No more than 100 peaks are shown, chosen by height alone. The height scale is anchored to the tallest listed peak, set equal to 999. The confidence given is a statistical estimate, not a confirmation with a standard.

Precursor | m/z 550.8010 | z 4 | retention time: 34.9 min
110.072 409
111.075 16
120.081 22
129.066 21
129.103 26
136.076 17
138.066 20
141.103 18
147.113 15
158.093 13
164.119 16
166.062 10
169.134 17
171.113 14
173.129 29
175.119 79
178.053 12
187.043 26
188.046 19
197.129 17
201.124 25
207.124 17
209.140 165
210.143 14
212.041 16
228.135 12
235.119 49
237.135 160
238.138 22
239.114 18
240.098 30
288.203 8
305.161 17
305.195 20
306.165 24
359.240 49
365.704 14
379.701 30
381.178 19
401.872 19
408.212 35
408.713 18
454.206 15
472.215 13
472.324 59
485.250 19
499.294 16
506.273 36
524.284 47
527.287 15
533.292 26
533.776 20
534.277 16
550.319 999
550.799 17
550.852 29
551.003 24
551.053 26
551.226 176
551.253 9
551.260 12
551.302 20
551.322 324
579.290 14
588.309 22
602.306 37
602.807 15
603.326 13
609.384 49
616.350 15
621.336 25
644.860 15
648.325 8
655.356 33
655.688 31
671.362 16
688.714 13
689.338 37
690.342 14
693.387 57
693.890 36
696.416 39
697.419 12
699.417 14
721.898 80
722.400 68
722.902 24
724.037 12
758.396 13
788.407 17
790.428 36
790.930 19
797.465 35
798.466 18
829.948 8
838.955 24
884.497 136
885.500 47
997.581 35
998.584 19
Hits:
#1 HVSLSPHGPGPHLSTSHLALR, confident, 99%
Molecular formula: C97H154N32O27; Mass error: +4.0 ppm; Backbone bonds with an ion: 17 of 20; Protein: Fibrosin-1-like protein (FBRSL1, Q9HCM7); Location: 348-368; Precursor neutral mass: 2199.175 Da; Stretches of unproven order: H1-V2, S3-S5
Explained peaks: 110.07: imm(H), 209.14: a(2), 237.14: b(2), 884.50: y(8), 721.90: y(14)++, 175.12: y(1), 722.40: y(14)++ isotope, 472.32: y(4), 693.39: y(13)++, 235.12: int. PH, 359.24: y(3), 609.38: y(5), 524.28: b(5), 885.50: y(8) isotope, 696.42: y(6), 602.31: b(12)++, 506.27: b(5)-H2O, 693.89: y(13)++ isotope, 790.43: y(15)++, 797.47: y(7), 997.58: y(9), 408.21: b(8)++, 655.36: y(19)+++, 655.69: y(19)+++ isotope, 379.70: b(7)++, 173.13: int. SL-CO, 551.05: precursor++++ isotope, 201.12: int. SL, 621.34: b(6), 722.90: y(14)++ 2nd isotope, 838.96: y(16)++, 238.14: b(2) isotope, 533.78: b(11)++, 305.20: y(5)++, 790.93: y(15)++ isotope, 401.87: b(12)+++, 485.25: b(10)++, 998.58: y(9) isotope, 408.71: b(8)++ isotope, 798.47: y(7) isotope, 550.80: precursor++++, 207.12: int. PH-CO, 111.08: imm(H) isotope, 534.28: b(11)++ isotope, 499.29: y(9)++, 644.86: y(12)++, 616.35: y(11)++, 527.29: y(15)+++, 602.81: b(12)++ isotope, 210.14: a(2) isotope, 603.33: b(6)-H2O, 158.09: y(1)-NH3, 758.40: b(7), 697.42: y(6) isotope, 829.95: y(16)-H2O++, 288.20: y(2)

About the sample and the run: Sample source (organism): Homo sapiens. The sample: strain: U2OS; material: cells; method: Q Exactive HF. Digestion of the proteins employed trypsin. Fragmented using HCD.